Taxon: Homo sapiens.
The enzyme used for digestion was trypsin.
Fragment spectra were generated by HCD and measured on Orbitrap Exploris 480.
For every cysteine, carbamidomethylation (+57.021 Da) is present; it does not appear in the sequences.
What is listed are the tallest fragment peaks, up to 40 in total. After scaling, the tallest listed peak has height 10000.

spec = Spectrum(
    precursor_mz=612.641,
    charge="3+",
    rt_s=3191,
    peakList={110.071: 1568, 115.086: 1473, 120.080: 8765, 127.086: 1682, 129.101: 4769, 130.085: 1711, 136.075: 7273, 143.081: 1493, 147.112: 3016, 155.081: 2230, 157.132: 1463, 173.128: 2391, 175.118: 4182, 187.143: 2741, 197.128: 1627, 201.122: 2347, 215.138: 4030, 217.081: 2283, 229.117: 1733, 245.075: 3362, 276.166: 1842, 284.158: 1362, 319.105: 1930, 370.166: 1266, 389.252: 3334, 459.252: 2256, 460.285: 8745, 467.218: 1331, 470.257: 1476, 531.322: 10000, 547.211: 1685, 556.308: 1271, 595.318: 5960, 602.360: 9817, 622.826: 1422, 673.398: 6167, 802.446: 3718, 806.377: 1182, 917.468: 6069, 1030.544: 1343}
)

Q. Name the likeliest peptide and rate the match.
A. LTSSVSCALDEAAAALTR
Probability correct: 0.99

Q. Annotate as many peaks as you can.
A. {"115.086": "AA-CO internal", "143.081": "AA internal", "175.118": "y1+", "187.143": "a2+", "197.128": "b2-H2O+", "201.122": "LD-CO internal", "215.138": "b2+", "217.081": "DE-CO internal", "229.117": "LD internal", "245.075": "DE internal", "276.166": "y2+", "284.158": "b3-H2O+", "319.105": "SCA internal", "389.252": "y3+", "460.285": "y4+", "470.257": "b5-H2O+", "531.322": "y5+", "602.360": "y6+", "673.398": "y7+", "802.446": "y8+", "806.377": "b8+", "917.468": "y9+", "1030.544": "y10+"}